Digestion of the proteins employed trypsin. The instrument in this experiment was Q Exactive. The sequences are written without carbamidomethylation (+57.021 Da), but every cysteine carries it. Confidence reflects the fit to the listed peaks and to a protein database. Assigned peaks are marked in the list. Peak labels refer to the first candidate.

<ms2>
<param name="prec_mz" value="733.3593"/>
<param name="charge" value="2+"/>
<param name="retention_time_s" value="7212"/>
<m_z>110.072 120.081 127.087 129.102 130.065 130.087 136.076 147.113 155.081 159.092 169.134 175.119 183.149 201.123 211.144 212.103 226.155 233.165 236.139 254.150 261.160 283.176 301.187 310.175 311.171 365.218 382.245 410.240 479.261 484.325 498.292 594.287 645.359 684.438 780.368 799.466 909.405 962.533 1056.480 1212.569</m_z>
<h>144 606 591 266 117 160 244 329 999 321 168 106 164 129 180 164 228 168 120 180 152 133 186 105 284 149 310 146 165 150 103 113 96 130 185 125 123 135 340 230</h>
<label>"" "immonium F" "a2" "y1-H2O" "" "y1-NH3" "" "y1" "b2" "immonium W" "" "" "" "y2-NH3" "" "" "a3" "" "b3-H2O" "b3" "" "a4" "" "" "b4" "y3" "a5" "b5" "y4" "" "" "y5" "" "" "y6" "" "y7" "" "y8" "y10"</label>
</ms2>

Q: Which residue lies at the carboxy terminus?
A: Lysine [K].

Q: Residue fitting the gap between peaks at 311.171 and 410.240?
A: gap=99.069; residue=valine (V); residue mass=99.068

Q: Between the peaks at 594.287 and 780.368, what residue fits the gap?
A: Here the gap is 186.081, a match for tryptophan (W) with its residue mass of 186.079.

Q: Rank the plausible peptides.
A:
1. GPVGVFEWDNFAK [high]

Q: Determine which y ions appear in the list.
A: y1, y3, y4, y5, y6, y7, y8 and y10.